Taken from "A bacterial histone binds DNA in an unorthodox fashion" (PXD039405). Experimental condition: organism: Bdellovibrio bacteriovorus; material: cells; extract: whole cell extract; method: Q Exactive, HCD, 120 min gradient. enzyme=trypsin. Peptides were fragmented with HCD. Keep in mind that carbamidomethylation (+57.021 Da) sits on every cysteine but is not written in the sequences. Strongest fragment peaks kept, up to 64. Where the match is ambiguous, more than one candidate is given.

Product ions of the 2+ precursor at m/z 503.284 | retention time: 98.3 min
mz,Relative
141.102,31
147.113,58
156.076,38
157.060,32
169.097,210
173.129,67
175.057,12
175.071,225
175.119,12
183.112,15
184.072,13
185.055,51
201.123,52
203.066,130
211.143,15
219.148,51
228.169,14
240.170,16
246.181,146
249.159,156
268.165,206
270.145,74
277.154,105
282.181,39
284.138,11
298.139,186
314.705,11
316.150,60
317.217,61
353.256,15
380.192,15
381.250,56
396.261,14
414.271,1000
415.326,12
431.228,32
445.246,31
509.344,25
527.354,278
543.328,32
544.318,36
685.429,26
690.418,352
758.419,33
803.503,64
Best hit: DSLYIPAVK
Estimated confidence: 85%
Alternatives: DSIYIPAVK, 10%
I/L variants: identical fragment masses.
Modifications: none
Elemental formula: C47H76N10O14
Calculated monoisotopic mass: 1004.5542 Da
Intensity explained: 88%
Bond coverage: 7 of 8
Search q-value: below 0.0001
Measured neutral mass: 1004.553 Da
Fragment annotation, assuming the first:
internal PA-CO: 141.102
y_1: 147.113
internal PA: 169.097
internal SL-CO: 173.129
a_2: 175.071
internal SL-H2O: 183.112
b_2-H2O: 185.055
internal SL: 201.123
b_2: 203.066
internal IP: 211.143
y_2-H2O: 228.169
y_2: 246.181
internal LY-CO: 249.159
internal PAV: 268.165
internal LY: 277.154
internal IPA: 282.181
b_3-H2O: 298.139
b_3: 316.150
y_3: 317.217
internal IPAV: 381.250
y_4-H2O: 396.261
y_4: 414.271
internal YIPA: 445.246
y_5: 527.354
y_6: 690.418
y_7: 803.503